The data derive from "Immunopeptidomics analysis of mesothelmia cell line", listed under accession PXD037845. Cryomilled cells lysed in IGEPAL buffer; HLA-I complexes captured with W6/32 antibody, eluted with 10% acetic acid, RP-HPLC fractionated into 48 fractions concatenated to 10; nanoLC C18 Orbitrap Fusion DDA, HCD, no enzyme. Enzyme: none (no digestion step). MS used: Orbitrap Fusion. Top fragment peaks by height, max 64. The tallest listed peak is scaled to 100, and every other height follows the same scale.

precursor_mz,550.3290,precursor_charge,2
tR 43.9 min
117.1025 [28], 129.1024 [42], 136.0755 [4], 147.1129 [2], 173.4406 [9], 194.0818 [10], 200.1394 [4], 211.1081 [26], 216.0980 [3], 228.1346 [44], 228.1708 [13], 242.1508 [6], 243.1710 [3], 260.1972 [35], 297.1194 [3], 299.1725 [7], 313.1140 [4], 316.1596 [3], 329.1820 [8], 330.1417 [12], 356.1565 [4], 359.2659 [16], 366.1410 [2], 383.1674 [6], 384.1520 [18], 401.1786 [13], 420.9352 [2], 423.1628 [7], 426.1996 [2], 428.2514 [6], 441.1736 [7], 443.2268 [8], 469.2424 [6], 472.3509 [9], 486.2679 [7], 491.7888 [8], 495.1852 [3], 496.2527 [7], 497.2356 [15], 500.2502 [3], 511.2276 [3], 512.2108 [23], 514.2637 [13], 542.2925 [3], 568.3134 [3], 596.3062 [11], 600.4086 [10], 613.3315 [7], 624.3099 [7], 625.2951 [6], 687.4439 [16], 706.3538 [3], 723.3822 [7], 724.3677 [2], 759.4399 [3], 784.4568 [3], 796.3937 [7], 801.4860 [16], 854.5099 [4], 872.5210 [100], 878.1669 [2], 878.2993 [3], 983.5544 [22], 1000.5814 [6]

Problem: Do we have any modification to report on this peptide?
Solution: No modifications to list.

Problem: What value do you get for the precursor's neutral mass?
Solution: Subtract 1.00728 from the m/z and multiply the result by 2: 1098.643 Da.

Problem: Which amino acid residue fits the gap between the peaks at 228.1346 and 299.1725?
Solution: Gap of 71.0379 observed, consistent with residue mass 71.0371 for alanine (A).

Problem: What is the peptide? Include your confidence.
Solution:
#1 VQANSGAIVKL, 99%

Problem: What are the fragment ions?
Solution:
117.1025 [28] [?], 129.1024 [42] [?], 136.0755 [4] [?], 147.1129 [2] [?], 173.4406 [9] [?], 194.0818 [10] [?], 200.1394 [4] [a2], 211.1081 [26] [b2-NH3], 216.0980 [3] [int. SGA], 228.1346 [44] [b2], 228.1708 [13] [int. VK], 242.1508 [6] [int. GAI], 243.1710 [3] [y2-NH3], 260.1972 [35] [y2], 297.1194 [3] [?], 299.1725 [7] [b3], 313.1140 [4] [?], 316.1596 [3] [?], 329.1820 [8] [int. SGAI], 330.1417 [12] [int. ANSG], 356.1565 [4] [?], 359.2659 [16] [y3], 366.1410 [2] [?], 383.1674 [6] [?], 384.1520 [18] [?], 401.1786 [13] [int. QANS], 420.9352 [2] [?], 423.1628 [7] [?], 426.1996 [2] [?], 428.2514 [6] [y9-NH3^2+], 441.1736 [7] [?], 443.2268 [8] [?], 469.2424 [6] [?], 472.3509 [9] [y4], 486.2679 [7] [?], 491.7888 [8] [y10-H2O^2+], 495.1852 [3] [?], 496.2527 [7] [?], 497.2356 [15] [?], 500.2502 [3] [b5], 511.2276 [3] [?], 512.2108 [23] [?], 514.2637 [13] [?], 542.2925 [3] [?], 568.3134 [3] [?], 596.3062 [11] [?], 600.4086 [10] [y6], 613.3315 [7] [?], 624.3099 [7] [?], 625.2951 [6] [?], 687.4439 [16] [y7], 706.3538 [3] [?], 723.3822 [7] [b8-H2O], 724.3677 [2] [b8-NH3], 759.4399 [3] [?], 784.4568 [3] [y8-NH3], 796.3937 [7] [?], 801.4860 [16] [y8], 854.5099 [4] [y9-H2O], 872.5210 [100] [y9], 878.1669 [2] [?], 878.2993 [3] [?], 983.5544 [22] [y10-NH3], 1000.5814 [6] [y10]

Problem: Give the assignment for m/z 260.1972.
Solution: The ion y2 gives the peak at m/z 260.1972; it corresponds to the last 2 residues (KL), charge 1+.

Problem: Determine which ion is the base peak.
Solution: The m/z 872.5210 peak is y9, meaning the last 9 residues (ANSGAIVKL), charge 1+.

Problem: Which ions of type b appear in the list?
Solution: b2, b3 and b5.

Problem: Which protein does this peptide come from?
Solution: Spectrin alpha chain, non-erythrocytic 1 (SPTAN1, Q13813), residues 92 to 102.